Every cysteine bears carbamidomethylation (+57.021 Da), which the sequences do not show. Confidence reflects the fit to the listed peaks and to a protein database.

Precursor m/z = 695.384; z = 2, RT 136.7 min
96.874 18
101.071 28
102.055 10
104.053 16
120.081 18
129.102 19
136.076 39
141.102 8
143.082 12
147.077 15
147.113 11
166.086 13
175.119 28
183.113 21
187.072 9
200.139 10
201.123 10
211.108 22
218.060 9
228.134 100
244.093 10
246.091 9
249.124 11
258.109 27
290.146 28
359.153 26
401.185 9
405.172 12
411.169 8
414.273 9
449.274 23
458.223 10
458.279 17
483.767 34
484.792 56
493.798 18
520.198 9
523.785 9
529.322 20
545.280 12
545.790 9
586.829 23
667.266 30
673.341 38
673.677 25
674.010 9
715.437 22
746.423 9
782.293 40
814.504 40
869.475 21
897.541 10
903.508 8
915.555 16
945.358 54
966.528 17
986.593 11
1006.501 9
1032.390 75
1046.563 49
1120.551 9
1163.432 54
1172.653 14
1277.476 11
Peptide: KSVVTTVVTAADAAG [99%]
Elemental formula: C59H104N16O22; Monoisotopic mass: 1388.7511 Da; Bond coverage: 8 of 14; Peptide ends: one end was not made by the enzyme; Residues the ladder does not order: K1-V4, T5-V7, A14-G15
Fragment assignments:
96.874 18 ?
101.071 28 ?
102.055 10 ?
104.053 16 ?
120.081 18 ?
129.102 19 ?
136.076 39 ?
141.102 8 ?
143.082 12 ?
147.077 15 y2
147.113 11 ?
166.086 13 ?
175.119 28 ?
183.113 21 ?
187.072 9 ?
200.139 10 ?
201.123 10 ?
211.108 22 ?
218.060 9 ?
228.134 100 ?
244.093 10 ?
246.091 9 ?
249.124 11 ?
258.109 27 int(AAD)
290.146 28 ?
359.153 26 ?
401.185 9 ?
405.172 12 ?
411.169 8 ?
414.273 9 b4
449.274 23 b9-18^2
458.223 10 ?
458.279 17 b9^2
483.767 34 ?
484.792 56 b10-18^2
493.798 18 b10^2
520.198 9 ?
523.785 9 ?
529.322 20 b11^2
545.280 12 ?
545.790 9 ?
586.829 23 b12^2
667.266 30 ?
673.341 38 ?
673.677 25 ?
674.010 9 ?
715.437 22 b7
746.423 9 ?
782.293 40 ?
814.504 40 b8
869.475 21 ?
897.541 10 b9-18
903.508 8 ?
915.555 16 b9
945.358 54 ?
966.528 17 ?
986.593 11 b10
1006.501 9 ?
1032.390 75 ?
1046.563 49 ?
1120.551 9 ?
1163.432 54 ?
1172.653 14 b12
1277.476 11 ?

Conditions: Recorded for this sample: organism: Synechococcus; treatment: cyanophage infection. Protein cleavage by trypsin. Setup: Q Exactive, HCD.